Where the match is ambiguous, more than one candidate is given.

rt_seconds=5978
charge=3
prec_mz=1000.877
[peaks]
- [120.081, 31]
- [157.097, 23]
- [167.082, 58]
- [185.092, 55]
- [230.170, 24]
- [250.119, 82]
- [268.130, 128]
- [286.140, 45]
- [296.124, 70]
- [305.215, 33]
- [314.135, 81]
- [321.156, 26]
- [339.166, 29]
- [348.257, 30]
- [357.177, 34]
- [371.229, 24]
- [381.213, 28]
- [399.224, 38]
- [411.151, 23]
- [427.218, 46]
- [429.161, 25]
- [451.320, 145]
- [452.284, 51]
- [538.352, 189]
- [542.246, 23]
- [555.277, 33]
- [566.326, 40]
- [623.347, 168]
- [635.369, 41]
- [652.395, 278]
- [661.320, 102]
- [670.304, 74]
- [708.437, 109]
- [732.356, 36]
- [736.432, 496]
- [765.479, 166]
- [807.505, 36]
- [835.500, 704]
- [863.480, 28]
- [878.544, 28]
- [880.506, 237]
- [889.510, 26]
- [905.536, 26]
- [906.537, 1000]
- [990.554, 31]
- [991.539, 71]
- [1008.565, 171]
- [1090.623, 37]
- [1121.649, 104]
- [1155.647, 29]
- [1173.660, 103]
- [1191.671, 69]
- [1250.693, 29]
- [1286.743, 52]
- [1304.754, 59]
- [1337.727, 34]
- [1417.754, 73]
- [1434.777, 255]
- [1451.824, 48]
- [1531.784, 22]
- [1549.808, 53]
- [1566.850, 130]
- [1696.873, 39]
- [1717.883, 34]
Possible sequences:
  (+304.21)-FNGIVAPSTIFDPSELQDLNSK(+304.21)	high, 99%
Mods: a TMTpro tag on the N-terminus and a TMTpro tag on K22; Molecular formula: C123[13C]14H216N28[15N]4O42; Monoisotopic mass: 2999.6101 Da; Bond coverage: 20 of 21; Source protein: Organic cation/carnitine transporter 2 (Slc22a5, O70594); Protein positions: 303-324; Protein's organism: Rattus norvegicus; Order not fixed by the main ion series: P7-S8
Annotated peaks: 451.320 (y1), 538.352 (y2), 652.395 (y3), 765.479 (y4), 880.506 (y5), 1008.565 (y6), 1121.649 (y7), 1250.693 (y8), 1337.727 (y9), 1434.777 (y10), 1549.808 (y11), 1696.873 (y12), 452.284 (b1), 566.326 (b2), 623.347 (b3), 736.432 (b4), 835.500 (b5), 906.537 (b6), 1090.623 (b8), 1191.671 (b9), 1304.754 (b10), 1451.824 (b11), 1566.850 (b12), 635.369 (y3-NH3), 863.480 (y5-NH3), 990.554 (y6-H2O), 991.539 (y6-NH3), 1417.754 (y10-NH3), 1531.784 (y11-H2O), 889.510 (b6-NH3), 1173.660 (b9-H2O), 1286.743 (b10-H2O), 708.437 (a4), 807.505 (a5), 878.544 (a6), 157.097 (internal-PS-CO), 167.082 (internal-PS-H2O), 185.092 (internal-PS), 268.130 (internal-PST-H2O), 286.140 (internal-PST), 296.124 (internal-PSE-H2O), 314.135 (internal-PSE), 357.177 (internal-LQD), 399.224 (internal-PSTI), 427.218 (internal-PSEL), 429.161 (internal-DPSE), 555.277 (internal-PSELQ), 661.320 (internal-PSTIFD), 670.304 (internal-PSELQD), 120.081 (immonium F), 305.215 (intact tag)

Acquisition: Sample origin: Rattus norvegicus. Sample conditions: material: hippocampus; time: aged (70 weeks old at start); tmt mix: ethanol gavage and water gavage rats; fraction: 8. The protein sample was treated with trypsin for digestion. The instrument used was Q Exactive HF.